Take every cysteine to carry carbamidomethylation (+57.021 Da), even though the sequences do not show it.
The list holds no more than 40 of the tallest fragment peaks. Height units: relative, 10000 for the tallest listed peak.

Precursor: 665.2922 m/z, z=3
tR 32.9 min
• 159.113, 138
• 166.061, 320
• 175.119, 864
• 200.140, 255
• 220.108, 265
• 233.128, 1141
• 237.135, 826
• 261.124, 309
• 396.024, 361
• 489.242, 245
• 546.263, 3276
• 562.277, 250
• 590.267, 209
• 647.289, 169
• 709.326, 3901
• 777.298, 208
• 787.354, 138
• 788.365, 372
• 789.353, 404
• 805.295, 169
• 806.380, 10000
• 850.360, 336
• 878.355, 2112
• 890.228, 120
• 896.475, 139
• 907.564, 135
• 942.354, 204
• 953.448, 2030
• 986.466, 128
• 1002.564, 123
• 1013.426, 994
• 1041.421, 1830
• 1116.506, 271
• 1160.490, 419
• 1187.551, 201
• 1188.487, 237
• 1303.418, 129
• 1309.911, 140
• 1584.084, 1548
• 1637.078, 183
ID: VHESHGCAYFPYGGQER, probability 99%
PTMs: only the fixed ones
Calculated mass: 1992.8537 Da
Intensity explained: 87%
Bond coverage: 11 of 16
From protein: DUF3421 domain-containing protein (G4V7P2)
Protein positions: 128-144
Precursor neutral mass: 1992.855 Da
Order taken from the database: V1-H2, E3-H5, G14-E16
Identified fragments: 175.12 = y1, 233.13 = int(PY-CO), 237.14 = b2, 261.12 = int(PY), 489.24 = y4, 546.26 = y5, 562.28 = a5, 590.27 = b5, 647.29 = b6, 709.33 = y6, 788.37 = y7-H2O, 789.35 = y7-NH3, 806.38 = y7, 850.36 = a8, 878.36 = b8, 953.45 = y8, 1013.43 = a9, 1041.42 = b9, 1116.51 = y9, 1160.49 = a10, 1187.55 = y10, 1188.49 = b10

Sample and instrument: Source organism: Schistosoma mansoni. The sample: material: esophageal fragment; time: adult, 45 days after mouse infection. The protease here was trypsin.